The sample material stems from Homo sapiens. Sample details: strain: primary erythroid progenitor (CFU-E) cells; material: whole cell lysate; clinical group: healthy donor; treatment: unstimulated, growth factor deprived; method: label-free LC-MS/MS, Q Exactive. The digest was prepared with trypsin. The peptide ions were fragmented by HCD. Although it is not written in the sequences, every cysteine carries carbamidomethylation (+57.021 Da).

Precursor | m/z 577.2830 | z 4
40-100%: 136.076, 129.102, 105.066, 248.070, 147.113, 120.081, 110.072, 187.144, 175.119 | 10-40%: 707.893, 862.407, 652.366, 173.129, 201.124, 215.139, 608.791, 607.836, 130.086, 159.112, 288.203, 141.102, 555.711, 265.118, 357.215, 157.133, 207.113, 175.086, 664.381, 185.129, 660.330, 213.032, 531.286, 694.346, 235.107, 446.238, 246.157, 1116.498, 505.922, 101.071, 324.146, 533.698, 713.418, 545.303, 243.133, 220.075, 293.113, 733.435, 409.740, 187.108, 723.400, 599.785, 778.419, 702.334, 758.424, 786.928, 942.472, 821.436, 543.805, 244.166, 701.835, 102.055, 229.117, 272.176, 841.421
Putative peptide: SCIDGNSGTSIQSLRPHSYVK
Match confidence: 0.90
PTMs: only the fixed ones | Elemental formula: C96H156N30O34S | Theoretical neutral mass: 2305.1121 Da | Mass error: -4.0 ppm | Share of listed intensity explained: 33% | Backbone bonds with an ion: 8 of 20 | Protein: 1-acylglycerol-3-phosphate O-acyltransferase ABHD5 (ABHD5, Q8WTS1) | Position in protein: 298-318 | Organism: Homo sapiens | Observed mass: 2305.103 Da | Order not fixed by the main ion series: S1-C2, I3-S7, S13-V20
Peak identities: 101.071 -> immonium Q; 110.072 -> immonium H; 129.102 -> y_1-H2O; 130.086 -> y_1-NH3; 136.076 -> immonium Y; 147.113 -> y_1; 220.075 -> a_2; 248.070 -> b_2; 543.805 -> y_9 2+; 607.836 -> y_10 2+; 664.381 -> y_11 2+; 707.893 -> y_12 2+; 758.424 -> y_13 2+; 778.419 -> y_14-NH3 2+; 786.928 -> y_14 2+; 821.436 -> y_15-H2O 2+